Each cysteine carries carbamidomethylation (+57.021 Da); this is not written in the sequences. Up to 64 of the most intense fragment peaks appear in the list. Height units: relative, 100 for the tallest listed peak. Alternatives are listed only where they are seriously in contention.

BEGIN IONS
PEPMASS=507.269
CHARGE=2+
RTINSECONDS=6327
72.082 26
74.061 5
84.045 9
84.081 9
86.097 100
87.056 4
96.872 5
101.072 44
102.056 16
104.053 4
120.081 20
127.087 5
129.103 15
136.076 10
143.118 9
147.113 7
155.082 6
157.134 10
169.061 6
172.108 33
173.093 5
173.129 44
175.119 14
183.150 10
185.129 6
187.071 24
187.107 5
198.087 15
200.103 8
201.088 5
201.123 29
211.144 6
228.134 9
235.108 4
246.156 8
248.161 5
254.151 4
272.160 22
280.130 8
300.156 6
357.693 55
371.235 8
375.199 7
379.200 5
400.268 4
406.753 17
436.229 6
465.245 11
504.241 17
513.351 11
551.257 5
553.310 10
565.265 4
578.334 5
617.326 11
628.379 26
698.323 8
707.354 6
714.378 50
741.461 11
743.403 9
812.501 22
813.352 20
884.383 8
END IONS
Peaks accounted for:
y1 +R: 175.119
y2 +A: 246.156
y3 +E: 375.199
y4 +E: 504.241
y5 +L: 617.326
y6 +P: 714.378
y6++: 357.693
b2 +EG: 187.071
b3 +L: 300.156
b2-H2O: 169.061
b4-H2O: 379.200
a1: 102.056
a3: 272.160
imm E-H2O: 84.045
imm L/I: 86.097
First choice: EGLPLEEAR
Match confidence: 0.99
Mods: none
Chemical formula: C43H72N12O16
Theoretical neutral mass: 1012.5189 Da
Observed mass: 1012.523 Da
Likely co-fragmented peptide: SLAIDLKPR [z=2] - b2 201.123, y3 400.268, y4 513.351, y5 628.379, y6 741.461, y7 812.501

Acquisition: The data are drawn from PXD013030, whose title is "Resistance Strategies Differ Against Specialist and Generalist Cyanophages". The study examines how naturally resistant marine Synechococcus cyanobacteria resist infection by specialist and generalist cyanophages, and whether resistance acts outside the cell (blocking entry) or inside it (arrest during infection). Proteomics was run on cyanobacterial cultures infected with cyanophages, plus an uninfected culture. Conditions of this sample: organism: Synechococcus; treatment: cyanophage infection. The proteins underwent trypsin digestion. Spectra from Q Exactive, fragmentation method HCD.